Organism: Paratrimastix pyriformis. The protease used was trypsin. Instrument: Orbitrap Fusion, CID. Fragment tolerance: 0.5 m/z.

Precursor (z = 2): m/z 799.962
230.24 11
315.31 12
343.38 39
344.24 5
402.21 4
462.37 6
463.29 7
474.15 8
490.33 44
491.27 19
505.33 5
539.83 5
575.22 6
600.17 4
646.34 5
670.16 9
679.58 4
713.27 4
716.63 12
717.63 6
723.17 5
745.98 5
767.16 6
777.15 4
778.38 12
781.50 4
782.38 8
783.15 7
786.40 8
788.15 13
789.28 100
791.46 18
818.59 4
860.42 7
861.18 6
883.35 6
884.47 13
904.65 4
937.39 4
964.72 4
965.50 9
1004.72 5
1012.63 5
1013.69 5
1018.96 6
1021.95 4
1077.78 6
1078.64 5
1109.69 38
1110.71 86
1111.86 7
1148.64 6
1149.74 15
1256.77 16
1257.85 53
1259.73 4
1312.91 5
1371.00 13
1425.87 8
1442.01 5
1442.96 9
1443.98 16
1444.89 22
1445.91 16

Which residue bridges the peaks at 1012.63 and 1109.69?
The spacing of 97.06 matches proline (P), whose residue mass is 97.05.

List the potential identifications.
(+229.16)-LFPETFIAYLR
Confidence: confident, 99%

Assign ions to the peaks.
y8 (1012.63), y9 (1109.69), y10 (1256.77), b1 (343.38), b2 (490.33), b4 (716.63), b6 (964.72), b7 (1077.78), b8 (1148.64), y4-NH3 (505.33), a1 (315.31), a2 (462.37), b2 M+1 (491.27), b4 M+1 (717.63), b7 M+1 (1078.64)

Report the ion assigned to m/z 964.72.
You are looking at b6 at m/z 964.72, which corresponds to the first 6 residues (LFPETF), charge 1+.

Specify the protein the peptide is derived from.
RNA methyltransferase (PAPYR_3608, A0ABQ8US94), residues 626 to 636.